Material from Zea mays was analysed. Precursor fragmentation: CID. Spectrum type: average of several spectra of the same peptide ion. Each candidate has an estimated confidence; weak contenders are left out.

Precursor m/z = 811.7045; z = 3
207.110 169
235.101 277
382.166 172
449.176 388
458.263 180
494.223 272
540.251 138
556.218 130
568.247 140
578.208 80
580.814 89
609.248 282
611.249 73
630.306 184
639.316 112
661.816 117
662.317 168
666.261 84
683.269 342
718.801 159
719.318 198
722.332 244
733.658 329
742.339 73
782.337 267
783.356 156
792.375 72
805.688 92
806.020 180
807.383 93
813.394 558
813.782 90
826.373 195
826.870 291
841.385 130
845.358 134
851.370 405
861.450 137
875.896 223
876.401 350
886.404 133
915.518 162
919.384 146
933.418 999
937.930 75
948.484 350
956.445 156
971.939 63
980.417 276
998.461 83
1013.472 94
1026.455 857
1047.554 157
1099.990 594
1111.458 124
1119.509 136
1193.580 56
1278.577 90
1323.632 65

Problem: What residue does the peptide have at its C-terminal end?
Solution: Lysine, K.

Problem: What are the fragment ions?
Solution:
a(2) 207.110
b(2) 235.101
b(3) 382.166
internal FWD 449.176
y(4) 494.223
a(4) 540.251
y(9)++ 556.218
b(4) 568.247
y(5) 609.248
b(11)++ 661.816
b(11)++ M+1 662.317
b(5) 683.269
y(12)++ 718.801
y(6) 722.332
y(18)+++ 733.658
b(6) 782.337
b(13)-NH3++ 783.356
prec-H2O+++ 805.688
prec-NH3+++ 806.020
y(14)++ 826.373
y(14)++ M+1 826.870
y(7) 851.370
y(15)++ 875.896
y(15)++ M+1 876.401
y(16)++ 933.418
y(8) 980.417
y(17)++ 1026.455
y(18)++ 1099.990
y(9) 1111.458
b(10) 1193.580

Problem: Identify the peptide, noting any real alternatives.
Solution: AYFWDVSKPVEMEEIDSMEK
Reliability: 99%